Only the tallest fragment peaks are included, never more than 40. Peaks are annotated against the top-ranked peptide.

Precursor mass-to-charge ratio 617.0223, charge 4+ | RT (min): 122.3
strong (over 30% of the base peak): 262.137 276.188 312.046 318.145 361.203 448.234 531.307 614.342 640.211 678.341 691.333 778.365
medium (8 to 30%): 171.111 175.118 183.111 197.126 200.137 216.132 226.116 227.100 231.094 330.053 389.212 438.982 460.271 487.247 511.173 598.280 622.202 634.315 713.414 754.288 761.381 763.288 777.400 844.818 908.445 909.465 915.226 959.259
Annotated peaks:
262.137 → y2
361.203 → y3
460.271 → y4
531.307 → y5
678.341 → y6
777.400 → y7
389.212 → y7^2
511.173 → b4
640.211 → b5
763.288 → b13^2
844.818 → b14^2
614.342 → y6-CH4SO
713.414 → y7-CH4SO
622.202 → b5-H2O
754.288 → b13-H2O^2
231.094 → a2
171.111 → internal AV
227.100 → internal EP
318.145 → internal VM(ox)A
Best match: EEDHEPDKTEAEDYVM(ox)AVVDK (90%)
Elemental formula: C103H157N25O43S
Monoisotopic mass: 2464.0588 Da
Mass error: +0.5 ppm
Share of listed intensity explained: 54%
From protein: Microtubule-associated protein 1B (Map1b, P15205)
Taxon: Rattus norvegicus
Measured neutral mass: 2464.060 Da
Order taken from the database: E1-H4, P6-D13, D20-K21

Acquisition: Species in the dataset: Macaca mulatta and Rattus norvegicus. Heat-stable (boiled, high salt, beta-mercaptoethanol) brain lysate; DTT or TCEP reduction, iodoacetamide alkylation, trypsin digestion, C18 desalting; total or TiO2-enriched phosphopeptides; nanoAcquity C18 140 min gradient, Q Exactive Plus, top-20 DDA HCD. The proteins had been digested by trypsin.